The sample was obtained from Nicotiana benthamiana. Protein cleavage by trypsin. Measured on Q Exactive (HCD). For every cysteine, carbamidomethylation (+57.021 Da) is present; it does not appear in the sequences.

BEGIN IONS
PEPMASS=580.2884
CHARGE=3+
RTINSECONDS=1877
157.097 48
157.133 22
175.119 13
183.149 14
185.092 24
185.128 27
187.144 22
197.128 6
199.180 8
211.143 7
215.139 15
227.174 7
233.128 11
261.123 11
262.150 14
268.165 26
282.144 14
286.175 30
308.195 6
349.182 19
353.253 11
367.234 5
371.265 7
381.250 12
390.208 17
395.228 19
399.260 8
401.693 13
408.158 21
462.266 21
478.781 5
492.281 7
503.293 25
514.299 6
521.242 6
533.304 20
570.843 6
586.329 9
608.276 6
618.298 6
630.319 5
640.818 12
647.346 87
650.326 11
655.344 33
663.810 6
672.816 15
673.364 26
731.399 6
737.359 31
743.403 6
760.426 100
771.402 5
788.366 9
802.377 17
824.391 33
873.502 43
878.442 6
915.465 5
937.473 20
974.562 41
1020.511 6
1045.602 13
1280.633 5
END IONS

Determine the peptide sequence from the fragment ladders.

At charge 3+, a precursor m/z of 580.2884 gives a neutral mass of 1737.843 Da.

From a start of water plus a proton (19.018), the y ions read from the C-terminal end:
y1 175.119: +156.101 = R
y2 262.150: +87.031 = S
y3 390.208: +128.058 = Q
y4 503.293: +113.085 = L/I
y5 650.326: +147.033 = M(+15.99)
y6 737.359: +87.033 = S
y7 824.391: +87.032 = S
y8 937.473: +113.082 = L/I
Intact peptide (MH+) less the final y ion: 801.38 = a gap that this step does not resolve

The b series is read from the N-terminus and starts from a proton (1.007):
b2 185.092: +184.085 = a gap that could be P + S
b3 282.144: +97.052 = P
b4 395.228: +113.084 = L/I
b5 492.281: +97.053 = P
b6 655.344: +163.063 = Y
b7 802.377: +147.033 = M(+15.99)
b8 915.465: +113.088 = L/I

That gives (184.085 Da)PLPYM[+15.9949]LSSM[+15.9949]LQSR; these steps do not settle the rest. Read L as L or I.

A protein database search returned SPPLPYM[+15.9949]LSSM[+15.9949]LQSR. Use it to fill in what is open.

- SP: calculated 184.085, observed 184.085
The whole peptide comes to 1737.843 Da, against 1737.843 measured.

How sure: 99%
Ion assignments: a2 = 157.097; y1 = 175.119; b2 = 185.092; y2 = 262.150; b3 = 282.144; internal PPL = 308.195; a4 = 367.234; y3 = 390.208; b4 = 395.228; internal PYM[+15.9949] = 408.158; b5 = 492.281; y4 = 503.293; internal LPYM[+15.9949] = 521.242; y5-CH4SO = 586.329; internal PYM[+15.9949]LS = 608.276; internal PLPYM[+15.9949] = 618.298; y11-CH4SO²⁺ = 640.818; y5 = 650.326; b6 = 655.344; y11-H2O²⁺ = 663.810; y11²⁺ = 672.816; y6-CH4SO = 673.364; y6 = 737.359; b7 = 802.377; y7 = 824.391; b8 = 915.465; y8 = 937.473; y9-CH4SO = 1020.511; y11-CH4SO = 1280.633